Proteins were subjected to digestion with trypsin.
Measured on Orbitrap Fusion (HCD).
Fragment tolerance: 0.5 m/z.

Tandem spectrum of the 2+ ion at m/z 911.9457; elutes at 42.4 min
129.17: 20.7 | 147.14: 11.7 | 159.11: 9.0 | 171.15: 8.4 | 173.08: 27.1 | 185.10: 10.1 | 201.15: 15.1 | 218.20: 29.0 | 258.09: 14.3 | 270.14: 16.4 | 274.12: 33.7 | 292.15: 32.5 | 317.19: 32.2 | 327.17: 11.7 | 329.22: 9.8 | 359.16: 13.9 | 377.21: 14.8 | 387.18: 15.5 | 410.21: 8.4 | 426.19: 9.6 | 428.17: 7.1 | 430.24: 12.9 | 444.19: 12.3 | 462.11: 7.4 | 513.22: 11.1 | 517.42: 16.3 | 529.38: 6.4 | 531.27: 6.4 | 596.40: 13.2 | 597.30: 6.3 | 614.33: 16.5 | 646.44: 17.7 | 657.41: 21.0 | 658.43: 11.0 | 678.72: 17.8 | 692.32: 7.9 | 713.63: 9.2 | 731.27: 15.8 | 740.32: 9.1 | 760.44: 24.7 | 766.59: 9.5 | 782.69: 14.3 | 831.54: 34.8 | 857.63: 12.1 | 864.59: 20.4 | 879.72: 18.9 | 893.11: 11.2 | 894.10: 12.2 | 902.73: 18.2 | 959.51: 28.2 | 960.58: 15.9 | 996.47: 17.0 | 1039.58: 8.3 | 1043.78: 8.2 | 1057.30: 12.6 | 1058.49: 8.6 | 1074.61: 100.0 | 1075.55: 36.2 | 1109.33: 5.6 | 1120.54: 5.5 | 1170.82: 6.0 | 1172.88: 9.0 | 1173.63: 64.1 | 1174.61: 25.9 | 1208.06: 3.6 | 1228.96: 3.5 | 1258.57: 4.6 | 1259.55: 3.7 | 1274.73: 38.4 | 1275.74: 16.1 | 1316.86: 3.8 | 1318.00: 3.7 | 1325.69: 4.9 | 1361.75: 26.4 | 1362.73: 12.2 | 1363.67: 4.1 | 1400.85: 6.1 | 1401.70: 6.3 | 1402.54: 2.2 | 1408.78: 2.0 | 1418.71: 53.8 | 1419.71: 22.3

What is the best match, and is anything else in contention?
TCSIGSTVDQANESIVAK [99%]

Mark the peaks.
y1-H2O: 129.17
y1: 147.14
y2-NH3: 201.15
y2: 218.20
b3-H2O: 274.12
b3: 292.15
y3: 317.19
a4: 377.21
b4-H2O: 387.18
y4: 430.24
b5-H2O: 444.19
b5: 462.11
y5: 517.42
b6-H2O: 531.27
y6: 646.44
y7: 760.44
y15^2: 766.59
y8: 831.54
y9: 959.51
y9 isotope: 960.58
y10: 1074.61
y10 isotope: 1075.55
y11: 1173.63
y11 isotope: 1174.61
y12: 1274.73
y12 isotope: 1275.74
y13: 1361.75
y13 isotope: 1362.73
y14-H2O: 1400.85
y14-NH3: 1401.70
y14-NH3 isotope: 1402.54
y14: 1418.71
y14 isotope: 1419.71

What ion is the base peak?
At m/z 1074.61 the ion is y10, which denotes the last 10 residues (DQANESIVAK), charge 1+.